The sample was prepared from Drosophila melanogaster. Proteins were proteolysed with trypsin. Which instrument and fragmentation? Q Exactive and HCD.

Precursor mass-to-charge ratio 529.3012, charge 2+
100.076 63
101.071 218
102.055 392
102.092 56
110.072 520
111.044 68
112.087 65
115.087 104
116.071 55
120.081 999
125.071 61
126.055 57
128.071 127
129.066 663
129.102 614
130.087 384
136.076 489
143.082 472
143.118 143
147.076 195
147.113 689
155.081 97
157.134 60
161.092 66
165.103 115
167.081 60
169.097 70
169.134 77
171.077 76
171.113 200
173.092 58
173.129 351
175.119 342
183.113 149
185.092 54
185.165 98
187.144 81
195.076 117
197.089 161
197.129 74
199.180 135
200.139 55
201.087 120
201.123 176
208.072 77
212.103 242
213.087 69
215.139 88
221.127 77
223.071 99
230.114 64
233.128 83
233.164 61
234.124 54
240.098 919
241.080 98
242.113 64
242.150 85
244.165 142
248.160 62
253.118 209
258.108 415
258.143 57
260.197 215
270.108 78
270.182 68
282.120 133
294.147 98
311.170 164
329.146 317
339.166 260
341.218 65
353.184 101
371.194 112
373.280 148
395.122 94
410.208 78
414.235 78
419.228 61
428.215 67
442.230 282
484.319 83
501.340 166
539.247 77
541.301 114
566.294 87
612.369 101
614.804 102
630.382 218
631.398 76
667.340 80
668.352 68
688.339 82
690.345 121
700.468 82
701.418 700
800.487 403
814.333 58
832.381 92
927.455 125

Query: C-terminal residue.
K = lysine.

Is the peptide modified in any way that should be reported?
No, nothing to report.

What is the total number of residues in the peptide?
9 residues long.

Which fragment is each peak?
- y1, 147.11
- y2, 260.20
- y3, 373.28
- y4, 501.34
- y5, 630.38
- y6, 701.42
- y7, 800.49
- b2, 258.11
- b4, 428.22
- y1-H2O, 129.10
- y1-NH3, 130.09
- y5-H2O, 612.37
- b2-H2O, 240.10
- b2-NH3, 241.08
- b3-H2O, 339.17
- b4-H2O, 410.21
- b5-H2O, 539.25
- a1, 102.06
- a2, 230.11
- int AEQ, 329.15
- int EQL-H2O, 353.18
- int EQL, 371.19
- int AEQL, 442.23
- immonium Q, 101.07

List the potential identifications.
1. EQVAEQLIK [fairly high]

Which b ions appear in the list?
b2 and b4.

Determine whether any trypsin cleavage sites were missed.
No missed sites.

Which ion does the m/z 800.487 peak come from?
m/z 800.487 is due to y7, that is, the last 7 residues (VAEQLIK), charge 1+.

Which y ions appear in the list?
y1, y2, y3, y4, y5, y6 and y7.